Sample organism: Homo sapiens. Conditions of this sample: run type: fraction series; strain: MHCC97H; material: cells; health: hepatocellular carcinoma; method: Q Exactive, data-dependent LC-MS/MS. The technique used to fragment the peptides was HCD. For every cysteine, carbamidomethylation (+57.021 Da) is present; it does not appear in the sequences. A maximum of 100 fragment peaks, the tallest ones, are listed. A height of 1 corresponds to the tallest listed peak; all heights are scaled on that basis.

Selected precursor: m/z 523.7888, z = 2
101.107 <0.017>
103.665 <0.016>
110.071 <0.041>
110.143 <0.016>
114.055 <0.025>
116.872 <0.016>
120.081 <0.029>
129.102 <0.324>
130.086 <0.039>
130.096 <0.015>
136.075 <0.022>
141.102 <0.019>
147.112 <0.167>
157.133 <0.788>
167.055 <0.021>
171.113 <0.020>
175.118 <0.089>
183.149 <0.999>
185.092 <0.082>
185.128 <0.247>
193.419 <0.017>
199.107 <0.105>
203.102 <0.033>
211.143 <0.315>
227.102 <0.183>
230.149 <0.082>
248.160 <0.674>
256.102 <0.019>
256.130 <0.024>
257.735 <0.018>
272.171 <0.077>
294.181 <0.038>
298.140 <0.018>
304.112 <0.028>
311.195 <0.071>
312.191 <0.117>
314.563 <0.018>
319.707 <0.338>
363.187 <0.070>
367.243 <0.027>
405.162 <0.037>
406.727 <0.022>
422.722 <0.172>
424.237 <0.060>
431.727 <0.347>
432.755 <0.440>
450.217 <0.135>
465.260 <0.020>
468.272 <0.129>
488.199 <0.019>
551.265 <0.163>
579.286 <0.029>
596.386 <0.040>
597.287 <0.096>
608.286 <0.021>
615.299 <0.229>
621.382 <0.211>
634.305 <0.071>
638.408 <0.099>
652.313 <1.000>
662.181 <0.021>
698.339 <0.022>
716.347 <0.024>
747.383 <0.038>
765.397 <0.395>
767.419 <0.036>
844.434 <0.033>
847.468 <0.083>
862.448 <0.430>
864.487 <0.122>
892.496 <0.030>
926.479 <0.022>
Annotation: 147.112 (y(1)), 248.160 (y(2)), 363.187 (y(3)), 450.217 (y(4)), 551.265 (y(5)), 652.313 (y(6)), 765.397 (y(7)), 862.448 (y(8)), 431.727 (y(8)²⁺), 185.128 (b(2)), 129.102 (y(1)-H2O), 130.086 (y(1)-NH3), 230.149 (y(2)-H2O), 634.305 (y(6)-H2O), 747.383 (y(7)-H2O), 844.434 (y(8)-H2O), 422.722 (y(8)-H2O²⁺), 157.133 (a(2)), 183.149 (LP-CO internal), 185.092 (TT-H2O internal), 203.102 (TT internal), 211.143 (LP internal), 294.181 (PLT-H2O internal), 304.112 (TSD internal), 312.191 (PLT internal), 405.162 (TTSD internal), 615.299 (PLTTSD internal), 101.107 (imm. K)
Candidates:
1. ALPLTTSDTK, 0.99
Mods: none
Molecular formula: C45H79N11O17
Mass error: -2.4 ppm
Bonds covered: 8 of 9
Source protein: E3 ubiquitin-protein ligase HUWE1 (HUWE1, Q7Z6Z7)
Species: Homo sapiens
Observed mass: 1045.563 Da